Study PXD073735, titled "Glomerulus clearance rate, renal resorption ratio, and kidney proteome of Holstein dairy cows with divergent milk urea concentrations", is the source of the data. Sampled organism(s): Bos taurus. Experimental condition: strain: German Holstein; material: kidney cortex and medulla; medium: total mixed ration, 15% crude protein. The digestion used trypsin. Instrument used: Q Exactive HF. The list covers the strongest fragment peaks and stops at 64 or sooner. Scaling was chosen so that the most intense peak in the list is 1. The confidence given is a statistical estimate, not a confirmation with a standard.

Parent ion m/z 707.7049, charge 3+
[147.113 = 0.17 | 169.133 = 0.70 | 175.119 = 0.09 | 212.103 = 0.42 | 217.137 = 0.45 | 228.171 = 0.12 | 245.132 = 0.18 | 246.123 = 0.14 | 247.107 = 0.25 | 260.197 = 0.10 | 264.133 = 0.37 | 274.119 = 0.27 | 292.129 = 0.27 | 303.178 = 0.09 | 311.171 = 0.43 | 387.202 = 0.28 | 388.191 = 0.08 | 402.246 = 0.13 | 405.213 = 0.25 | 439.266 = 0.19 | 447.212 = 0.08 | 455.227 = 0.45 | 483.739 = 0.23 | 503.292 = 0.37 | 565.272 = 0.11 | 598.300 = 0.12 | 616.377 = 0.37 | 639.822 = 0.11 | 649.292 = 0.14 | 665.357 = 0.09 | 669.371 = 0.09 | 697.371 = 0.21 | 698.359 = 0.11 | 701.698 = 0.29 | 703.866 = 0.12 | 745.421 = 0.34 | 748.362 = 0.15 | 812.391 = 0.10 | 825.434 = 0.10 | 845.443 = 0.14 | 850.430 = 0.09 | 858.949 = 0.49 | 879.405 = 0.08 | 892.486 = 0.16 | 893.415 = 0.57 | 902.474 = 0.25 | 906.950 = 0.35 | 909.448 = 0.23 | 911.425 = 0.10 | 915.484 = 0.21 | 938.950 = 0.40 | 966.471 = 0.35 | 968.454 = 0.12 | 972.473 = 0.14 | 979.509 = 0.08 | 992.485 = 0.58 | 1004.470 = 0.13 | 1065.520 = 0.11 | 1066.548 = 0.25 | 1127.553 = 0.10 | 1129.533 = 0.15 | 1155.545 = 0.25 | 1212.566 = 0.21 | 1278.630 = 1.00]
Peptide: QYLPNVKPDSSFELTVQR (firm)
Precursor error: +1.2 ppm
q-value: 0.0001
Source protein: ER membrane protein complex subunit 1 (EMC1, A0A3Q1M901)
Residues: 602-619
Taxon: Bos taurus
Measured neutral mass: 2120.093 Da
Peak annotations: y11 = 1278.630; y15²⁺ = 858.949; internal PNV = 311.171; internal PN = 212.103; y4 = 503.292; a2 = 264.133; y5 = 616.377; y6 = 745.421; p-H2O³⁺ = 701.698; b3-H2O = 387.202; b2 = 292.129; b2-H2O = 274.119; b3 = 405.213; y9 = 1066.548; y16²⁺ = 915.484; b6-H2O = 697.371; internal PNVK = 439.266; y7 = 892.486; y3 = 402.246; y12²⁺ = 703.866; internal VK = 228.171; b5-H2O = 598.300; y11²⁺ = 639.822; y1 = 175.119; y15-NH3²⁺ = 850.430; y2 = 303.178; b3-NH3 = 388.191; y8 = 979.509
Another precursor seems to contribute: LMFDRTEVYGPM[Oxidation]QNYLK [z=3] - y1 = 147.113; b2 = 245.132; y2 = 260.197; y5 = 665.357; y6 = 812.391; b7 = 893.415; y7 = 909.448; y8 = 966.471; b8 = 992.485; y9 = 1129.533; b9 = 1155.545; b10 = 1212.566